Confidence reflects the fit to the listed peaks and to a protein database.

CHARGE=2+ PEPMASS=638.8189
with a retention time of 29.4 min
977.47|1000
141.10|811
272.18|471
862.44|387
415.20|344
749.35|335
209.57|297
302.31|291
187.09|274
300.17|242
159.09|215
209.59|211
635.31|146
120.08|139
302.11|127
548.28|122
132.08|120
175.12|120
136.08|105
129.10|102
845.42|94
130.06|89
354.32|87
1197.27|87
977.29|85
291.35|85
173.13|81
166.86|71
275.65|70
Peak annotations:
ion	m/z
imm(W)	159.09
y1+	175.12
a2+	272.18
b2+	300.17
int. WD	302.11
b3+	415.20
y5+	548.28
y6+	635.31
y7+	749.35
y8-NH3+	845.42
y8+	862.44
y9+	977.47
Shortlist: {"LWDLNSGNTTR": "confident, 99%"}
Theoretical neutral mass: 1275.6208 Da | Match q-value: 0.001 | Stretches of unproven order: L1-W2, G7-T10

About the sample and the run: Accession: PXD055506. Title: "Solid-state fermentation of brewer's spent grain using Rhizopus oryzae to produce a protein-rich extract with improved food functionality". Species listed for the study: Hordeum vulgare and Rhizopus arrhizus. Brewer's spent grain, a brewing side stream, was fermented in solid state with the edible fungus Rhizopus oryzae to make a protein-rich extract for food use. Proteomics characterised the protein composition of raw and fermented spent grain and of protein extracts made from fermented and non-fermented grain, including different fermentation times. The sample: treatment: solid-state fermentation with Rhizopus oryzae; material: brewer's spent grain. Proteolysis was carried out with trypsin. Instrument: Q Exactive HF (fragmentation by HCD).